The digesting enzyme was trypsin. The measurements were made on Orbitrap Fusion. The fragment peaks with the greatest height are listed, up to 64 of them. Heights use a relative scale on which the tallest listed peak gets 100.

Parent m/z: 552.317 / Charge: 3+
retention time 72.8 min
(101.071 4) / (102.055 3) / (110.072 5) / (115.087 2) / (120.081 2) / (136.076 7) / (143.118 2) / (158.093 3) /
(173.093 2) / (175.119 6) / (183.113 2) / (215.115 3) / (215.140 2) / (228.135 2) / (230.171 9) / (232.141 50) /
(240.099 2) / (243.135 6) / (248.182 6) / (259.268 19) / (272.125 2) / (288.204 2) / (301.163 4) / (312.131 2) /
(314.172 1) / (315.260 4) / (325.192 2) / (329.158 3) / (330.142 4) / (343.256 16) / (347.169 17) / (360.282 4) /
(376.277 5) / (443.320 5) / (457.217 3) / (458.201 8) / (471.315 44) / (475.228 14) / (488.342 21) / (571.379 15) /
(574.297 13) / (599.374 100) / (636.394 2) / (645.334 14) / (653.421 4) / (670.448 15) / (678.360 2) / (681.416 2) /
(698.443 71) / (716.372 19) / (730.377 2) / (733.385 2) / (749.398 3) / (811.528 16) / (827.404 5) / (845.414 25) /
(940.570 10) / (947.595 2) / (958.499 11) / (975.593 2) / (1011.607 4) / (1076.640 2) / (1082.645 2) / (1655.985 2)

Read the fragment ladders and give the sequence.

The precursor m/z of 552.317 at charge 3+ translates to a neutral mass of 1653.929 Da.

b series, N-terminal end first, starting from the mass of a proton (1.007):
b1 343.256: +342.249 = L/I with the terminal +229.16
b2 471.315: +128.059 = Q
b3 599.374: +128.059 = Q
b4 698.443: +99.069 = V
b5 811.528: +113.085 = L/I
b6 940.570: +129.042 = E
b7 1011.607: +71.037 = A
b8 1082.645: +71.038 = A
Gap from the last b ion to MH+ - H2O: 554.28 = residues left unassigned

From these steps alone: (tmt)-LQQVLEAA<gap 554.28>. L = Leu or Ile.

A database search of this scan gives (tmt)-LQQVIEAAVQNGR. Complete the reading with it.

554.28 = VQNGR (calculated 554.292)
Total: 1653.937 Da calculated, 1653.929 Da from the precursor.

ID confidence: secure, 99%
Peak labels: 599.374: b3, 698.443: b4, 232.141: y2, 471.315: b2, 811.528: b5, 343.256: b1, 571.379: a3, 670.448: a4, 940.570: b6, 230.171: whole tag, 175.119: y1, 243.135: int. IE, 443.320: a2, 827.404: y8-NH3, 101.071: Imm-Q, 1011.607: b7, 315.260: a1, 329.158: y3-NH3, 457.217: y4-NH3, 158.093: y1-NH3, 102.055: Imm-E, 215.115: y2-NH3, 215.140: int. IE-CO, 1082.645: b8, 681.416: b4-NH3, 228.135: int. QV, 272.125: int. EAA, 314.172: int. IEA